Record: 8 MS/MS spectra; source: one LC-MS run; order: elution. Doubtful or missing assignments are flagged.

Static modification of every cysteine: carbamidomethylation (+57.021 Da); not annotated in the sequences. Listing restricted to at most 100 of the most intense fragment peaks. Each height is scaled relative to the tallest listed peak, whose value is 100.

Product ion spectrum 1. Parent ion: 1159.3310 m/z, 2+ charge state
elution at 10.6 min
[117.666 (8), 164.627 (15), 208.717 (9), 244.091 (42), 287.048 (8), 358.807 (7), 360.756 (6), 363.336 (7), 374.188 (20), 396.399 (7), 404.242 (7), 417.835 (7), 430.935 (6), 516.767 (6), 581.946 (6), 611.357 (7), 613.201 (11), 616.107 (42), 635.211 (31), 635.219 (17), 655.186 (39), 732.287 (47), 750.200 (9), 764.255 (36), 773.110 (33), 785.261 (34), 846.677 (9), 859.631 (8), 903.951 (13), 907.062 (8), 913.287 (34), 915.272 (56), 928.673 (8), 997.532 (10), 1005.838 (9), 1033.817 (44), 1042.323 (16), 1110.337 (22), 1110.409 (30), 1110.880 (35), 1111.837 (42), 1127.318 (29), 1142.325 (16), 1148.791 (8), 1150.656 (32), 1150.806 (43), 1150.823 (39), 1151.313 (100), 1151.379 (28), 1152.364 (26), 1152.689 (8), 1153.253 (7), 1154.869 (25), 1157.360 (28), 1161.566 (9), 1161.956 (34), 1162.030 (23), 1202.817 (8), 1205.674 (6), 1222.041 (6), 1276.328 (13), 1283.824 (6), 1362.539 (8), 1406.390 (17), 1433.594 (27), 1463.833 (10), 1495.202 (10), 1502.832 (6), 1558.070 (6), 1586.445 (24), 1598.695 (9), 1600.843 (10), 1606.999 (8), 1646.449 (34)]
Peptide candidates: no reliable match

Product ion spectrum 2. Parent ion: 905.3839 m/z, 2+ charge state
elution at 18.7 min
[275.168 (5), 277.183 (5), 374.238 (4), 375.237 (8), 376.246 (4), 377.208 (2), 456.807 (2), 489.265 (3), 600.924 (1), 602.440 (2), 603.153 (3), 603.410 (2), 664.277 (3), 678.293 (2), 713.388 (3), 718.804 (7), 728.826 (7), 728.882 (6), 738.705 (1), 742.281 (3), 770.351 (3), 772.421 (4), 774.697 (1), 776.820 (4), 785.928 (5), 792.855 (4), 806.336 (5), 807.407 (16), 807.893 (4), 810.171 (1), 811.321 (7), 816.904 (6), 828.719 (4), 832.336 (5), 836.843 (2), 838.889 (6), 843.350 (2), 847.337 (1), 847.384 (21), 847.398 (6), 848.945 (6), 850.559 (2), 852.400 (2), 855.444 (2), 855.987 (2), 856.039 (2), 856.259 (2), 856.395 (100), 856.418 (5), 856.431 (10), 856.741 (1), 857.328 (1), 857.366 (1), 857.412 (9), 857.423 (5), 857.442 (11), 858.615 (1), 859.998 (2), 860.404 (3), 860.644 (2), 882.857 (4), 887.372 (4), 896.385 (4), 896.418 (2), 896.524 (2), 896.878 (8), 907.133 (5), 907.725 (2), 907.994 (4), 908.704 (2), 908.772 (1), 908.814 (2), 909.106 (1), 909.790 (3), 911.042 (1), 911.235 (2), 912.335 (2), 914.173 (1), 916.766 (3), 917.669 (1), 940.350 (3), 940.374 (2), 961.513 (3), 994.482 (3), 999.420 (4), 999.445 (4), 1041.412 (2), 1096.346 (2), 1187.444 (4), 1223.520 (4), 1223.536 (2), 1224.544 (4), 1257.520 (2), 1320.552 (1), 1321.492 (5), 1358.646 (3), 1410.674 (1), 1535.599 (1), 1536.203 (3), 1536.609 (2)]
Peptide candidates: no reliable match

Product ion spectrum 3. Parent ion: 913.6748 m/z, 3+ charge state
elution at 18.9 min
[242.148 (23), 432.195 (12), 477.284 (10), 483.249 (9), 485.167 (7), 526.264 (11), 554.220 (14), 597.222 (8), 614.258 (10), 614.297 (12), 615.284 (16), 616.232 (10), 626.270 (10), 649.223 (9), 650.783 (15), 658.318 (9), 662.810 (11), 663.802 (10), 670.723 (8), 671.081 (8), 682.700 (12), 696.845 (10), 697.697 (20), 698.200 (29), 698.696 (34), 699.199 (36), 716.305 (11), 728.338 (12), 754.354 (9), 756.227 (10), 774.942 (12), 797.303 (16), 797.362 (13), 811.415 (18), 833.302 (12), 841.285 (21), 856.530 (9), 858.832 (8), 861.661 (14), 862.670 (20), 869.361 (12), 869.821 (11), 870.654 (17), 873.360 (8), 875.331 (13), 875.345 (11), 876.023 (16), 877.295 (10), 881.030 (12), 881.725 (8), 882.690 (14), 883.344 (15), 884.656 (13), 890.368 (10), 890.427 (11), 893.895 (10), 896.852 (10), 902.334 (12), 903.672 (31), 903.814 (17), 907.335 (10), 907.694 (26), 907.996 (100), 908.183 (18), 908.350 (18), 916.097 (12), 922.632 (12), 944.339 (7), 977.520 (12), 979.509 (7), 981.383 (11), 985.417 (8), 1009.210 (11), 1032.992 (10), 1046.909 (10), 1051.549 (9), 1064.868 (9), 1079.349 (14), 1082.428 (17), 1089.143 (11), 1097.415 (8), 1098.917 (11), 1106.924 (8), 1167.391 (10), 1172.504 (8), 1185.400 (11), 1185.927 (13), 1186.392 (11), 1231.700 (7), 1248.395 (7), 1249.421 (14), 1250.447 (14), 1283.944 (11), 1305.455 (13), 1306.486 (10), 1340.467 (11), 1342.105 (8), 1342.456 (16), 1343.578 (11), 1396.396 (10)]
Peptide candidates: no reliable match

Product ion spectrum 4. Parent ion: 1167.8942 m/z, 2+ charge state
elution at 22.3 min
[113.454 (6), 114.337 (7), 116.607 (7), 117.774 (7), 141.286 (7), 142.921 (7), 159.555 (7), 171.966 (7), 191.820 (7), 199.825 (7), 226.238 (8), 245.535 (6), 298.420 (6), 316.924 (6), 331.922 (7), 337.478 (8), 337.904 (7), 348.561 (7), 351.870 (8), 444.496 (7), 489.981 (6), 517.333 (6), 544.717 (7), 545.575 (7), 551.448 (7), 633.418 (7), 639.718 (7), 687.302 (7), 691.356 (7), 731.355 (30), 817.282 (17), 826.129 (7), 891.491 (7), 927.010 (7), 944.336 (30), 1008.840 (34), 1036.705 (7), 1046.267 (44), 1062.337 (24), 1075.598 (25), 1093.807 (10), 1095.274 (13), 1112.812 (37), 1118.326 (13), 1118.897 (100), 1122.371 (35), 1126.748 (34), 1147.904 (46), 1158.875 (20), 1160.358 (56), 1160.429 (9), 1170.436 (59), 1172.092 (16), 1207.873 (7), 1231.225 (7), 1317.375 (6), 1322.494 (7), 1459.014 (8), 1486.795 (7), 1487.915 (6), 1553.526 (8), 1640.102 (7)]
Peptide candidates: unassigned

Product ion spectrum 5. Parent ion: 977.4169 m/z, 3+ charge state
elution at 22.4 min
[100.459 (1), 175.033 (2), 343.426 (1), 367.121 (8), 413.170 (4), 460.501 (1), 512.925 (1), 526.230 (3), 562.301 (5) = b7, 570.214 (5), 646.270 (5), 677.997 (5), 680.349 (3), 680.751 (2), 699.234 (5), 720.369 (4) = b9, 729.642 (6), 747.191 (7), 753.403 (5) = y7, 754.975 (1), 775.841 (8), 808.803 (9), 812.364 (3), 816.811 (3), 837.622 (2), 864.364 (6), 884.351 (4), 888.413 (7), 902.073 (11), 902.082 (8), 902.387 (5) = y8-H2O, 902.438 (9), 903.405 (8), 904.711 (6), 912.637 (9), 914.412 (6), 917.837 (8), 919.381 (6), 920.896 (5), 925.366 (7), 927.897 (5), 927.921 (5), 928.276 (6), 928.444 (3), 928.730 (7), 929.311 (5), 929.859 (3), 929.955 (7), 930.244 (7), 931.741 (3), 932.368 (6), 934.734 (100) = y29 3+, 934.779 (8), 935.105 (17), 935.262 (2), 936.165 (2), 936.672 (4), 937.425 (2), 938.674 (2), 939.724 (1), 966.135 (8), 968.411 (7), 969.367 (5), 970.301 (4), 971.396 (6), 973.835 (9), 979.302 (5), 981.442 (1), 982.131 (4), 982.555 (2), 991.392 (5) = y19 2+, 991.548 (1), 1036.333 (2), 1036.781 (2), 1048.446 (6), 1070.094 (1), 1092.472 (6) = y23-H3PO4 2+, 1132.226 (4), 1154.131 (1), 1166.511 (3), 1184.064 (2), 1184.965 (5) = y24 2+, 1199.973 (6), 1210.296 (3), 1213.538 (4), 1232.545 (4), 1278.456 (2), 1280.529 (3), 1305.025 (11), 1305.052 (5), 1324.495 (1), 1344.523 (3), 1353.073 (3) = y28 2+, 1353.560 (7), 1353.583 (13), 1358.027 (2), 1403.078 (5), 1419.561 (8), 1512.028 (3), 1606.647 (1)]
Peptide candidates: {"GAPPPAASASAAASGGEDEEEASS(+79.97)PDSGHLK": "about even", "GAPPPAASASAAASGGEDEEEAS(+79.97)SPDSGHLK": "less likely"}

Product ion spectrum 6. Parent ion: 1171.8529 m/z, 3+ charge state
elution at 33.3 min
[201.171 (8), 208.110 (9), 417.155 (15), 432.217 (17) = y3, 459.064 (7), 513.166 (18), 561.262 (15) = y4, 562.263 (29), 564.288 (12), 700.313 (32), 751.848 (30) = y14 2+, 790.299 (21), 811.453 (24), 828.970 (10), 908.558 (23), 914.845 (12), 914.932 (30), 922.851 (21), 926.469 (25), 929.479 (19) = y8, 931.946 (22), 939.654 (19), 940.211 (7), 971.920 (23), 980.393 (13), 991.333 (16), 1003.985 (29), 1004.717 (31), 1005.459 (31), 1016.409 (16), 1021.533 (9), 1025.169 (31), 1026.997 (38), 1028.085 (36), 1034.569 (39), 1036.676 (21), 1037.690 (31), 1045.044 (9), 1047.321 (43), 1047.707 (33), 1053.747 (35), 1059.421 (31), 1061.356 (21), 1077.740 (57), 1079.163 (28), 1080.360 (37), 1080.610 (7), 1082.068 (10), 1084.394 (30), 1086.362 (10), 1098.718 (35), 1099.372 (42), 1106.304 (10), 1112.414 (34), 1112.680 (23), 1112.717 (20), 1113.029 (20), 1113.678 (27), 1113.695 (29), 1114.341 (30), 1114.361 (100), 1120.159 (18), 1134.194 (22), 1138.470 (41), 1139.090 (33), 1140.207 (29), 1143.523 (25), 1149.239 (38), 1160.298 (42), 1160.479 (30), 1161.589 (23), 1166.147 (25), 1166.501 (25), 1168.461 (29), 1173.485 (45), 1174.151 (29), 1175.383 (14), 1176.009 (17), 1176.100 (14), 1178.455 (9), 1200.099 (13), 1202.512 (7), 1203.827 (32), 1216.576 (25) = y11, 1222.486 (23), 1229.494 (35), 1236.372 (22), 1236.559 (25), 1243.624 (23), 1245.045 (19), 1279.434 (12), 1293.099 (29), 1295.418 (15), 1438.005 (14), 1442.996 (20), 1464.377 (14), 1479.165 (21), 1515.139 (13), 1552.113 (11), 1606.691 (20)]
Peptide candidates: {"S(+79.97)ATVKPGAVGAGEFVSPCESGDNTGEPSALEEQR": "about even"}

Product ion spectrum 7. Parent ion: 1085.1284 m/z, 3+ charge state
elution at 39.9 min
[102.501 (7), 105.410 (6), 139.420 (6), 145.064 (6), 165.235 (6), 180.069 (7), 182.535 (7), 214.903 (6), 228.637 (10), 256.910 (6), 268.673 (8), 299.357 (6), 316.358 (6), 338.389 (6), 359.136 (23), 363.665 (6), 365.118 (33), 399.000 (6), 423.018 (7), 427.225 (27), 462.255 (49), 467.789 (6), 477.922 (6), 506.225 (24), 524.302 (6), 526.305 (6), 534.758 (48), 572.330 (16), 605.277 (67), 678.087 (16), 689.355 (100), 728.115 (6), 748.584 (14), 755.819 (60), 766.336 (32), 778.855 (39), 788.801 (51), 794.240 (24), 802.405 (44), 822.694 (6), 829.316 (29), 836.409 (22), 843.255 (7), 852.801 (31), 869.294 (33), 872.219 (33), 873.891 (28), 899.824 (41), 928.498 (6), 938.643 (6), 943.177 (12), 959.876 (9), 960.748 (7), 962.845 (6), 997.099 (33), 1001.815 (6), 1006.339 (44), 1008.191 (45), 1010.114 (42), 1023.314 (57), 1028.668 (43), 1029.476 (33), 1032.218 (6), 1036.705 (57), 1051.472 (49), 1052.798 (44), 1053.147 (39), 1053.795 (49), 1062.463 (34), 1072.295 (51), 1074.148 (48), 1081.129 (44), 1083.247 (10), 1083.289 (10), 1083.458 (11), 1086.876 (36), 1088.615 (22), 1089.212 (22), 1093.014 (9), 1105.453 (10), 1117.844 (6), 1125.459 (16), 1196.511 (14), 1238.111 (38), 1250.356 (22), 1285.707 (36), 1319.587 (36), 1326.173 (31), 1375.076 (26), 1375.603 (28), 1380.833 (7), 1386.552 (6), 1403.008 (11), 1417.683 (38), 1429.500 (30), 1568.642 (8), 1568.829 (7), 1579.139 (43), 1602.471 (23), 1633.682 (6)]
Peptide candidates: unassigned

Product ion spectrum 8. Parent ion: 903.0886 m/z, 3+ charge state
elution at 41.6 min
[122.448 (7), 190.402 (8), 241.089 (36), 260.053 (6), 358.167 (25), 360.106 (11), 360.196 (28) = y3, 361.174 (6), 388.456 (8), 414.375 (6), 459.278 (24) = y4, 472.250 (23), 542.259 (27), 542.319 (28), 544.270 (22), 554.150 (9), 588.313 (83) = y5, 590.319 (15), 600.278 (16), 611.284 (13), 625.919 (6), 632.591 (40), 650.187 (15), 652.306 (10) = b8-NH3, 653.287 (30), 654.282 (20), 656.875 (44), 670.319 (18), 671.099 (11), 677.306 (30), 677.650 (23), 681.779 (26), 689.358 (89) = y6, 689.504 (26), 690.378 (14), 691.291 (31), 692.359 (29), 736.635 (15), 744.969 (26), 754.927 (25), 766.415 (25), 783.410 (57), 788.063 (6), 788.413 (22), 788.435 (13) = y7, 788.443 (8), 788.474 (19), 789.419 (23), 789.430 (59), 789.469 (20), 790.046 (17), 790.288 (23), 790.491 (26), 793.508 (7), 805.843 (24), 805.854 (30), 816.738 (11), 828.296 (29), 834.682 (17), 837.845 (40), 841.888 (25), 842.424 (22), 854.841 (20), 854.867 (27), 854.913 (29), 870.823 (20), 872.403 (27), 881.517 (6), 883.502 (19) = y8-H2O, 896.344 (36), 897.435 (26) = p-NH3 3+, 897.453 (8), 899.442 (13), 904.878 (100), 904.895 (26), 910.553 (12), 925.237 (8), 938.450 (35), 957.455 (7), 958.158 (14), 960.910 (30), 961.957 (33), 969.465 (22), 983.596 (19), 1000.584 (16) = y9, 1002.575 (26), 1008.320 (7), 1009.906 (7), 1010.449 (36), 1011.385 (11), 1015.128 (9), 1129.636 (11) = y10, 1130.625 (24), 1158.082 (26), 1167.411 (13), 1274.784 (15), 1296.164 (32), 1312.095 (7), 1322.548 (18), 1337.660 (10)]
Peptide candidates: {"GALNGQGALNS(+79.97)QEEEEVIVTEVGQR": "more likely than not"}

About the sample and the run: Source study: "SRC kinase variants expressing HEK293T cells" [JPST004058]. The sample is from Homo sapiens. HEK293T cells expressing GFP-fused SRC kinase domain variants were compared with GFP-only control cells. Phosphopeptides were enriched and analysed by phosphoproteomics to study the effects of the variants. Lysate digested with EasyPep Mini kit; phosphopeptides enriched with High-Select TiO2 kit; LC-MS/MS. Sample details: strain: HEK293T; material: cell lysate; extract: TiO2 phosphopeptide enrichment; genotype: GFP only (control). Protease for the digest: trypsin.